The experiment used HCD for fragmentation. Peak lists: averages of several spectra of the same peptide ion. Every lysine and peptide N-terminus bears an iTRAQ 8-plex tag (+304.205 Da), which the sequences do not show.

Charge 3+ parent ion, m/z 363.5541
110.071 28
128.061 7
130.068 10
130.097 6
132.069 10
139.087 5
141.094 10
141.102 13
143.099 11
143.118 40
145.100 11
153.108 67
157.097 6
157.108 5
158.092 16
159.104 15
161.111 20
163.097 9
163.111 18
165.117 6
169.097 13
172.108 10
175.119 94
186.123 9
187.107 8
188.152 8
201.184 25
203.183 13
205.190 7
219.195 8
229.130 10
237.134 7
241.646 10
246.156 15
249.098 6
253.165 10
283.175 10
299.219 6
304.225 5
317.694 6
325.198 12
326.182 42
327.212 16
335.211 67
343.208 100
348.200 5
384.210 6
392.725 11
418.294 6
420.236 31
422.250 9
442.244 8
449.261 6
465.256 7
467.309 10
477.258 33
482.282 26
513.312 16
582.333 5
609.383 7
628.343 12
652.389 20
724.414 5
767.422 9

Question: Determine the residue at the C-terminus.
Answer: R, arginine.

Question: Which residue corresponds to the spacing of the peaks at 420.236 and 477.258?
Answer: The residue matching the gap of 57.022 is glycine (G), residue mass 57.021.

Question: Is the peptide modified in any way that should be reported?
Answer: Yes, this peptide has deamidation on N1.

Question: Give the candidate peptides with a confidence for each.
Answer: N[Deamidated]GLRPAR
Confidence: 0.99
Not ruled out: none close

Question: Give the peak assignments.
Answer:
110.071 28 ?
128.061 7 ?
130.068 10 ?
130.097 6 ?
132.069 10 ?
139.087 5 ?
141.094 10 ?
141.102 13 int PA-CO
143.099 11 ?
143.118 40 ?
145.100 11 ?
153.108 67 ?
157.097 6 ?
157.108 5 y1-H2O
158.092 16 y1-NH3
159.104 15 ?
161.111 20 ?
163.097 9 ?
163.111 18 ?
165.117 6 ?
169.097 13 int PA
172.108 10 y3²⁺
175.119 94 y1
186.123 9 ?
187.107 8 ?
188.152 8 ?
201.184 25 ?
203.183 13 ?
205.190 7 ?
219.195 8 ?
229.130 10 y2-NH3
237.134 7 ?
241.646 10 y4-NH3²⁺
246.156 15 y2
249.098 6 ?
253.165 10 ?
283.175 10 ?
299.219 6 ?
304.225 5 ?
317.694 6 ?
325.198 12 y3-H2O
326.182 42 y3-NH3
327.212 16 int GLR
335.211 67 y6²⁺
343.208 100 y3
348.200 5 ?
384.210 6 ?
392.725 11 ?
418.294 6 ?
420.236 31 b1
422.250 9 b5²⁺
442.244 8 ?
449.261 6 a2
465.256 7 ?
467.309 10 ?
477.258 33 b2
482.282 26 y4-NH3
513.312 16 ?
582.333 5 ?
609.383 7 ?
628.343 12 ?
652.389 20 y6-NH3
724.414 5 ?
767.422 9 ?